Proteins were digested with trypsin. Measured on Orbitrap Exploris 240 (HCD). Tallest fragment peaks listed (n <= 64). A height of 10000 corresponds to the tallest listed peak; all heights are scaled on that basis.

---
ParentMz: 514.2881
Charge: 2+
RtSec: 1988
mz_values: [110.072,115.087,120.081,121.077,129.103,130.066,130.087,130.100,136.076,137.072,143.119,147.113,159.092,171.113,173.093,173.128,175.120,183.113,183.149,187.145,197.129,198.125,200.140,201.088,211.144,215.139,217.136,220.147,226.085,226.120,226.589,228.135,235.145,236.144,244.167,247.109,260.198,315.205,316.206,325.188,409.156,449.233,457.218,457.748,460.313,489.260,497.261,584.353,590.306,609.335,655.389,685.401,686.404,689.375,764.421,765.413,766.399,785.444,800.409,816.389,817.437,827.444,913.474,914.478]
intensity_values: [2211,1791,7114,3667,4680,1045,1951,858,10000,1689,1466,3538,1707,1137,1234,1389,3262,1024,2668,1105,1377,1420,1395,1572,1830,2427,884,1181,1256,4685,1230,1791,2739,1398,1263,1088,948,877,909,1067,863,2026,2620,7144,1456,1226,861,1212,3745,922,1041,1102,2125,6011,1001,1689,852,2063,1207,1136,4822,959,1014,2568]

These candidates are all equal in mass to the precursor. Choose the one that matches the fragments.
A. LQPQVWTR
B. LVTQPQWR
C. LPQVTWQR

Result: C, LPQVTWQR.

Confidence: 0.99
Explained peaks:
- immonium W, 159.09
- y_1, 175.12
- a_2, 183.15
- b_2, 211.14
- internal PQV, 325.19
- y_7-NH3++, 449.23
- y_7++, 457.75
- y_3, 489.26
- y_4, 590.31
- y_5, 689.38
- y_6-NH3, 800.41
- y_6, 817.44
- y_7, 914.48